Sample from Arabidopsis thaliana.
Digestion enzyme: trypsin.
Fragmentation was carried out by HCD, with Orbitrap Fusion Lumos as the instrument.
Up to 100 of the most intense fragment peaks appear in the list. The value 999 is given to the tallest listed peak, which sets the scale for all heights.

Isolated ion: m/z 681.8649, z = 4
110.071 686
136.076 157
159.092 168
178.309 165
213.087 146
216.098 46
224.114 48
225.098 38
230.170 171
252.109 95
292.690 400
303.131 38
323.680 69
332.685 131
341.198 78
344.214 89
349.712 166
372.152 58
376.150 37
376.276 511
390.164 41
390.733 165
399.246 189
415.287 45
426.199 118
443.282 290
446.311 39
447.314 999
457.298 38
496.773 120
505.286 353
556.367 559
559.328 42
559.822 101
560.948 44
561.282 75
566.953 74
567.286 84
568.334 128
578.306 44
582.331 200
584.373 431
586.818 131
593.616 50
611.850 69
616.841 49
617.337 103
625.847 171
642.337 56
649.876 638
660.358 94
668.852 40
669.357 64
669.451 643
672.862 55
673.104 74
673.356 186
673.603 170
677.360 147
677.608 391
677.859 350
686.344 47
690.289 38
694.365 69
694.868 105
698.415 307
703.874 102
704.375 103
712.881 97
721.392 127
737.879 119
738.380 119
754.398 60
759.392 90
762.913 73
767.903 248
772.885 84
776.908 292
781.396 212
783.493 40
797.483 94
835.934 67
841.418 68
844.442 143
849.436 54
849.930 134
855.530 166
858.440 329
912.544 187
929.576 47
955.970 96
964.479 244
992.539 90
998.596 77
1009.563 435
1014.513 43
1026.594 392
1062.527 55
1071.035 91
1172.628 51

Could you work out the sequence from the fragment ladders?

Charge 4+ and m/z 681.8649 put the neutral mass of the precursor at 2723.430 Da.

For the y series, read from the C-terminus and start from water plus a proton (19.018):
y1 376.276: +357.258 = K(+229.16)
y2 447.314: +71.038 = A
y3 584.373: +137.059 = H
y4 698.415: +114.042 = N
y5 797.483: +99.068 = V
y7 1009.563: +212.080 = tentatively D + P, order unknown
y8 1172.628: +163.065 = Y
Beyond the last y ion, up to the whole peptide (MH+): 1551.81 = residues left unassigned

b series | from N-terminus | start H+ (1.007):
b1 344.214: +343.207 = N with the terminal +229.16
b2 443.282: +99.068 = V
b3 556.367: +113.085 = L/I
b4 669.451: +113.084 = L/I
b5 855.530: +186.079 = W
b6 912.544: +57.014 = G
b7 1026.594: +114.050 = N

Across the two ladders, b 1026.594 to the complement of y 1172.628: 526.22 = residues left unassigned

What the steps support is [TMT6plex]-NVLLWGN[526.22 Da]Y[212.080 Da]VNHAK[TMT6plex]; they leave the rest open. I and L are not distinguished.

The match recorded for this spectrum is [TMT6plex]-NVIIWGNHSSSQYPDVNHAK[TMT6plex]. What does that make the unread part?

The gap of 526.22 is HSSSQ, calculated 526.214.
The gap of 212.080 is PD, calculated 212.080.
Peptide mass: 2723.419 Da (calculated).

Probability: 99%
Ions assigned: imm H (110.071) | imm Y (136.076) | imm W (159.092) | int. PD (213.087) | int. SQ (216.098) | int. NH-CO (224.114) | int. HS (225.098) | tag ion (230.170) | int. NH (252.109) | y3^2+ (292.690) | int. SSQ (303.131) | y4-NH3^2+ (341.198) | b1 (344.214) | y4^2+ (349.712) | int. YPD (376.150) | y1 (376.276) | int. SSSQ (390.164) | y5-NH3^2+ (390.733) | y5^2+ (399.246) | a2 (415.287) | int. PDVN (426.199) | b2 (443.282) | y2 (447.314) | y7-NH3^2+ (496.773) | y7^2+ (505.286) | b3 (556.367) | y13^3+ (566.953) | y13^3+ 13C (567.286) | y8-NH3^2+ (578.306) | b8^2+ (582.331) | y3 (584.373) | y8^2+ (586.818) | b9-H2O^2+ (616.841) | b9-NH3^2+ (617.337) | b9^2+ (625.847) | y9-NH3^2+ (642.337) | b10-H2O^2+ (660.358) | b10^2+ (669.357) | b4 (669.451) | prec-H2O^4+ (677.360) | prec-NH3^4+ (677.608) | prec-NH3^4+ 13C (677.859) | y10^2+ (694.365) | y10^2+ 13C (694.868) | y4 (698.415) | b11-H2O^2+ (703.874) | b11-H2O^2+ 13C (704.375) | b11^2+ (712.881) | y11^2+ (737.879) | y11^2+ 13C (738.380) | b12-H2O^2+ (767.903) | y12-NH3^2+ (772.885) | b12^2+ (776.908) | y12^2+ (781.396) | y5 (797.483) | y13-NH3^2+ (841.418) | b13-H2O^2+ (849.436) | y13^2+ (849.930) | b5 (855.530) | b13^2+ (858.440) | b6 (912.544) | b15-NH3^2+ (955.970) | b15^2+ (964.479) | y7-NH3 (992.539) | a7 (998.596) | y7 (1009.563) | b7 (1026.594) | b17-NH3^2+ (1062.527) | b17^2+ (1071.035) | y8 (1172.628)